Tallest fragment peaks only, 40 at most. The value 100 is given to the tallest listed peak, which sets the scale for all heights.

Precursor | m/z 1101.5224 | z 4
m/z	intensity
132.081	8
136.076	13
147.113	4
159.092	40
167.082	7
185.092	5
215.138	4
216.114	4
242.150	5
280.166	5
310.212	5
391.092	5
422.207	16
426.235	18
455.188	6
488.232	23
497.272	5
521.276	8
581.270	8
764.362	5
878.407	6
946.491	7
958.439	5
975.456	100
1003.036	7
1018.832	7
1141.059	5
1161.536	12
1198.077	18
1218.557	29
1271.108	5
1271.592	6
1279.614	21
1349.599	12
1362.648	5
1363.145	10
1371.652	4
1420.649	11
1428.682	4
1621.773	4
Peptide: ITIFEKENFIGRQWEIC[Carbamidomethyl]DDYPSLQAMGWPNNEVGSMK 90%
Chemical formula: C196H292N50O60S3; Calculated mass: 4402.0497 Da; Precursor error: +2.4 ppm; Share of listed intensity explained: 93%; Bonds covered: 16 of 36; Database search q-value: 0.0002; Protein match: Beta-crystallin A3 (CRYBA1, P11843); Location: 126-162; Organism: Bos taurus; Order not shown by the fragments: I1-T2, I3-E15, C17-D19, P21-S22, L23-Q24, N31-E32, G34-M36
Fragment matches:
975.456 y9
159.092 immonium W
1218.557 y11
488.232 y9++
1279.614 b20++
426.235 internal PSLQ
1198.077 b19++
422.207 y4
136.076 immonium Y
1349.599 y12
1161.536 y10
1420.649 y13
1363.145 b22-NH3++
521.276 y5
581.270 y10++
167.082 internal PS-H2O
946.491 b15++
1018.832 b25+++
1003.036 b16++
455.188 internal PNNE
878.407 y8
185.092 internal PS
764.362 y7
1362.648 b22-H2O++
497.272 internal PSLQA
310.212 b3-H2O
1271.108 b20-NH3++
391.092 internal C[Carbamidomethyl]DD
958.439 y9-NH3
242.150 internal LQ
1371.652 b22++
1621.773 b27++
147.113 y1
215.138 b2

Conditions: The analysed material came from Bos taurus. Sample conditions: material: lens cortex (laser capture microdissected). Digestion was done with trypsin. Run on Q Exactive Plus, fragmented with HCD.